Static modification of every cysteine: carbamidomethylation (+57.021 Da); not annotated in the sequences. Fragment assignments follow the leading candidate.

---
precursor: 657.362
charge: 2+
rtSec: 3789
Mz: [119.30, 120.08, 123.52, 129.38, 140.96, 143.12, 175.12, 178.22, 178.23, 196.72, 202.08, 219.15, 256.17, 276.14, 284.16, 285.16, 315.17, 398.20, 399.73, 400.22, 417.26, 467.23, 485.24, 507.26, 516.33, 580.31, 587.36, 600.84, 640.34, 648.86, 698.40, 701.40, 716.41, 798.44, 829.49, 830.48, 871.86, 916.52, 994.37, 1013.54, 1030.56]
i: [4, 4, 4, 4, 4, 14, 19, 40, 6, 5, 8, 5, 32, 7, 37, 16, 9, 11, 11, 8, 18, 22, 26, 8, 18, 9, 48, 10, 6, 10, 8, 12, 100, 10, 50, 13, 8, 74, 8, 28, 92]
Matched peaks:
  175.12 y_1
  417.26 y_2
  516.33 y_3
  587.36 y_4
  716.41 y_5
  829.49 y_6
  916.52 y_7
  1030.56 y_8
  600.84 y_10 2+
  284.16 b_3
  398.20 b_4
  485.24 b_5
  698.40 y_5-H2O
  1013.54 y_8-NH3
  467.23 b_5-H2O
  580.31 b_6-H2O
  256.17 a_3
  648.86 parent-NH3 2+
  202.08 int NS
  285.16 int GLN
  315.17 int LNS
ID: (+42.01)-AGLNSLEAVK(+114.04)R
Assignment confidence: secure
Formula: C55H96N18O19; Intensity explained: 78%; Cleavages seen: 9 of 10; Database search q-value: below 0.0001; Protein match: Tropomyosin alpha-4 chain (TPM4, P67936); Location: 2-12; Measured neutral mass: 1312.709 Da

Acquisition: Species sampled: Homo sapiens. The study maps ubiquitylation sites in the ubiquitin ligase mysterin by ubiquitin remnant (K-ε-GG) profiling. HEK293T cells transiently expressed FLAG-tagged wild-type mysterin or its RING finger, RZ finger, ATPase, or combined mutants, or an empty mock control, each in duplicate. Experimental condition: strain: HEK293T; material: cells; extract: K-ε-GG ubiquitin remnant peptide enrichment. The digestion used trypsin. Tandem mass spectra were obtained on Orbitrap Fusion Lumos by means of HCD fragmentation.